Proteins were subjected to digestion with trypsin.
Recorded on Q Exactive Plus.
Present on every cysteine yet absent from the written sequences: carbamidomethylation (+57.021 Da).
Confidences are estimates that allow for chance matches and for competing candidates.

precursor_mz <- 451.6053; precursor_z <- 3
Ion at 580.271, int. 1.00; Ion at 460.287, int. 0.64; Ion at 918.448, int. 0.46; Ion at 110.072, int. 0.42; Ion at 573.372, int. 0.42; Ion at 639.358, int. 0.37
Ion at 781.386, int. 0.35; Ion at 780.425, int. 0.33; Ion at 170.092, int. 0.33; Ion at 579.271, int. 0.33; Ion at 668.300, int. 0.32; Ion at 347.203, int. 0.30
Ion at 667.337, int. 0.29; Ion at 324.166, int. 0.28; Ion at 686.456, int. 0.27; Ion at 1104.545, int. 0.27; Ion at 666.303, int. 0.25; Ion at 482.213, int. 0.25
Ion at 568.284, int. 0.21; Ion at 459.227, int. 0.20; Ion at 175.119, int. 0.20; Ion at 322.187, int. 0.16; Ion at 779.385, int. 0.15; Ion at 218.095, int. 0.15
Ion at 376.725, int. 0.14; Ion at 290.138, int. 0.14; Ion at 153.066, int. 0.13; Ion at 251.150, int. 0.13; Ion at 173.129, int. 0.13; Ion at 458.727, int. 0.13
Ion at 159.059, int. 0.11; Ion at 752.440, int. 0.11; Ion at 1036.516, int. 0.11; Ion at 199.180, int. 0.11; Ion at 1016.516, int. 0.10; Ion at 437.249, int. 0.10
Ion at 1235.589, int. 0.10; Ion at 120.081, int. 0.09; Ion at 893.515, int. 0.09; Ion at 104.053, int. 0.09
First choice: GQREPVLILTAR (0.99)
Modifications: none; Chemical formula: C59H105N19O17; Calculated monoisotopic mass: 1351.7936 Da; Share of listed intensity explained: 22%; Bonds covered: 6 of 11; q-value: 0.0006; Measured neutral mass: 1351.794 Da
Assigned peaks:
Ion at 580.271, int. 1.00 = unknown; Ion at 460.287, int. 0.64 = y4; Ion at 918.448, int. 0.46 = unknown; Ion at 110.072, int. 0.42 = unknown; Ion at 573.372, int. 0.42 = y5; Ion at 639.358, int. 0.37 = unknown
Ion at 781.386, int. 0.35 = unknown; Ion at 780.425, int. 0.33 = unknown; Ion at 170.092, int. 0.33 = unknown; Ion at 579.271, int. 0.33 = unknown; Ion at 668.300, int. 0.32 = unknown; Ion at 347.203, int. 0.30 = y3
Ion at 667.337, int. 0.29 = unknown; Ion at 324.166, int. 0.28 = unknown; Ion at 686.456, int. 0.27 = y6; Ion at 1104.545, int. 0.27 = unknown; Ion at 666.303, int. 0.25 = unknown; Ion at 482.213, int. 0.25 = unknown
Ion at 568.284, int. 0.21 = b5; Ion at 459.227, int. 0.20 = unknown; Ion at 175.119, int. 0.20 = y1; Ion at 322.187, int. 0.16 = unknown; Ion at 779.385, int. 0.15 = unknown; Ion at 218.095, int. 0.15 = unknown
Ion at 376.725, int. 0.14 = unknown; Ion at 290.138, int. 0.14 = unknown; Ion at 153.066, int. 0.13 = unknown; Ion at 251.150, int. 0.13 = unknown; Ion at 173.129, int. 0.13 = unknown; Ion at 458.727, int. 0.13 = unknown
Ion at 159.059, int. 0.11 = unknown; Ion at 752.440, int. 0.11 = unknown; Ion at 1036.516, int. 0.11 = unknown; Ion at 199.180, int. 0.11 = unknown; Ion at 1016.516, int. 0.10 = unknown; Ion at 437.249, int. 0.10 = unknown
Ion at 1235.589, int. 0.10 = unknown; Ion at 120.081, int. 0.09 = unknown; Ion at 893.515, int. 0.09 = b8; Ion at 104.053, int. 0.09 = unknown